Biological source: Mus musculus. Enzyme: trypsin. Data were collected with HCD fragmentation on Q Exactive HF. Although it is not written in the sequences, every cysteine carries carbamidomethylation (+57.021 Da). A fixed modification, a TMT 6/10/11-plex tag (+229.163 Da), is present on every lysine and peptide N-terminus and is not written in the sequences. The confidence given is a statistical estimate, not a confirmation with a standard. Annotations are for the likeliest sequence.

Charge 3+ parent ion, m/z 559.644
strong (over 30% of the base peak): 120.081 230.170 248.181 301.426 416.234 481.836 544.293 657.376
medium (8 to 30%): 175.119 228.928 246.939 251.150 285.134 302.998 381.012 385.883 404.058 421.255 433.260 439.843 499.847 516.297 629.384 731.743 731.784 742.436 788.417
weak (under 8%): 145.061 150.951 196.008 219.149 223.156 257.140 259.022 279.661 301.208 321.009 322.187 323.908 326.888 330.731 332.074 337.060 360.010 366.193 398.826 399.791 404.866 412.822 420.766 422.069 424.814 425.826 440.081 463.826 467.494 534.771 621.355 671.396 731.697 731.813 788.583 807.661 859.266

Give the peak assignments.
175.119 -> y1 +R; 421.255 -> y3 +FV; 279.661 -> y4++ +H; 671.396 -> y5 +L; 742.436 -> y6 +A; 301.208 -> b1 +A; 416.234 -> b2 +D; 544.293 -> b3 +Q; 657.376 -> b4 +L; 788.417 -> b5 +M; 516.297 -> a3; 629.384 -> a4; 322.187 -> internal ALH; 120.081 -> imm(F); 230.170 -> tag ion

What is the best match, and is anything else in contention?
ADQLMFALHFVR
Est. probability: 99%

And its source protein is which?
Cytoplasmic dynein 2 heavy chain 1 (Dync2h1, Q45VK7), residues 3565 to 3576.

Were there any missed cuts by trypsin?
Zero missed sites.

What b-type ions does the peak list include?
b1, b2, b3, b4 and b5.

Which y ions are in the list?
y1, y3, y4, y5 and y6.